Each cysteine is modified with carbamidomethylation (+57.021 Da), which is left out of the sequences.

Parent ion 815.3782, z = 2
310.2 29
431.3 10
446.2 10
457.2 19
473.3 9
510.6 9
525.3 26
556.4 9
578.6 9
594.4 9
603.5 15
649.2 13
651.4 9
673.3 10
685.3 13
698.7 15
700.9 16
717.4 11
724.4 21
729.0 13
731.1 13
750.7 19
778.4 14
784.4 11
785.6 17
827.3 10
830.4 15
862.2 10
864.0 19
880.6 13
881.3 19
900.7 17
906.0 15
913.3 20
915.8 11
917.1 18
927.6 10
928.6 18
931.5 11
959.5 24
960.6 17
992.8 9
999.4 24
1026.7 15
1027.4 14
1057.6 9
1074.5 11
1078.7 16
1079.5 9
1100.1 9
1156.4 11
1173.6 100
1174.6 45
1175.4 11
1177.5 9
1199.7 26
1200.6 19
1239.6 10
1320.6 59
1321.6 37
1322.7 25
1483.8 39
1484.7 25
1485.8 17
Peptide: VKDMENLEDVFYQ [almost certain, 99%]
PTMs: none; Monoisotopic mass: 1628.7392 Da; Matched intensity: 42%; Bond coverage: 8 of 12; From protein: Complement factor B (CFB, P00751); Location: 455-467; Termini: one end was not made by the enzyme; Residues the ladder does not order: V1-E5
Explained peaks:
310.2 29 y2
431.3 10 ?
446.2 10 a4
457.2 19 y3 or b4-NH3
473.3 9 ?
510.6 9 ?
525.3 26 ?
556.4 9 y4
578.6 9 ?
594.4 9 ?
603.5 15 ?
649.2 13 ?
651.4 9 ?
673.3 10 ?
685.3 13 ?
698.7 15 ?
700.9 16 ?
717.4 11 b6
724.4 21 ?
729.0 13 ?
731.1 13 ?
750.7 19 ?
778.4 14 ?
784.4 11 ?
785.6 17 ?
827.3 10 ?
830.4 15 b7
862.2 10 ?
864.0 19 ?
880.6 13 ?
881.3 19 ?
900.7 17 ?
906.0 15 ?
913.3 20 y7
915.8 11 ?
917.1 18 ?
927.6 10 ?
928.6 18 ?
931.5 11 ?
959.5 24 b8
960.6 17 b8 isotope
992.8 9 ?
999.4 24 ?
1026.7 15 ?
1027.4 14 y8
1057.6 9 ?
1074.5 11 b9
1078.7 16 ?
1079.5 9 ?
1100.1 9 ?
1156.4 11 ?
1173.6 100 b10
1174.6 45 b10 isotope
1175.4 11 ?
1177.5 9 ?
1199.7 26 ?
1200.6 19 ?
1239.6 10 ?
1320.6 59 b11
1321.6 37 b11 isotope
1322.7 25 ?
1483.8 39 b12
1484.7 25 b12 isotope
1485.8 17 ?

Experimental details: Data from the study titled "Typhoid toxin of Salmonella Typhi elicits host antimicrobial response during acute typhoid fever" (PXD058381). The material is from Homo sapiens. Sample details: material: blood plasma, immunodepleted of 14 abundant proteins. Digested with trypsin. MS2 spectra: CID, acquired on LTQ Orbitrap Elite. Fragment masses are of low resolution, good to about 0.5 m/z.